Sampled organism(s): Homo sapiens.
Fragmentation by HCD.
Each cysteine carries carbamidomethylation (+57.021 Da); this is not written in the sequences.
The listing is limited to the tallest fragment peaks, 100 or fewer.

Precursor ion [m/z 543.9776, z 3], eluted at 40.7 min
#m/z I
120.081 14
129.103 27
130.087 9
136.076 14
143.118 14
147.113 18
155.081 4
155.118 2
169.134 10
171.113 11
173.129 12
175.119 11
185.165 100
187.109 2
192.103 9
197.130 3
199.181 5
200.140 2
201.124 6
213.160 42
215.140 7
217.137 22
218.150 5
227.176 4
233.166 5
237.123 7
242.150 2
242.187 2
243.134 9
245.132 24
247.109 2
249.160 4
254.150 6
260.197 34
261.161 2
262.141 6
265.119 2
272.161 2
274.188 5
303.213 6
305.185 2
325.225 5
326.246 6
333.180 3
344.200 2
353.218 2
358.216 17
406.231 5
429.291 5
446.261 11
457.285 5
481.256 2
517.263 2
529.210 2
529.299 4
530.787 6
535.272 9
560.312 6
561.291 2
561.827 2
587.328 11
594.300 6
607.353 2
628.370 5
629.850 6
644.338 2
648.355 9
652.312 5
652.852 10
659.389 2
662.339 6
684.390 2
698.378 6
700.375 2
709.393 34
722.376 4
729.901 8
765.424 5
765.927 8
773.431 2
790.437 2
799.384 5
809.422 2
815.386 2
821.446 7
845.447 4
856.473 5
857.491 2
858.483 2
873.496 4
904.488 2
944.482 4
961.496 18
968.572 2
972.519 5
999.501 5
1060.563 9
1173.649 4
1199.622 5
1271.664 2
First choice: VIIMLVGNKTDLADK (high, 90%)
Elemental formula: C72H128N18O22S
Theoretical neutral mass: 1628.9171 Da
Mass error: -3.8 ppm
Intensity explained: 54%
Bonds covered: 14 of 14
Observed mass: 1628.911 Da
Order not shown by the fragments: none
Annotated peaks:
147.113: y1+
262.141: y2+
333.180: y3+
446.261: y4+
561.291: y5+
662.339: y6+
790.437: y7+
904.488: y8+
961.496: y9+
481.256: y9++
1060.563: y10+
530.787: y10++
1173.649: y11+
587.328: y11++
652.852: y12++
709.393: y13++
765.927: y14++
213.160: b2+
326.246: b3+
457.285: b4+
129.103: y1-H2O+
130.087: y1-NH3+
644.338: y6-H2O+
944.482: y9-NH3+
185.165: a2+
429.291: a4+
199.181: int(II-CO)
217.137: int(IM-CO)
227.176: int(II)
245.132: int(IM)
344.200: int(MLV)
358.216: int(IIM)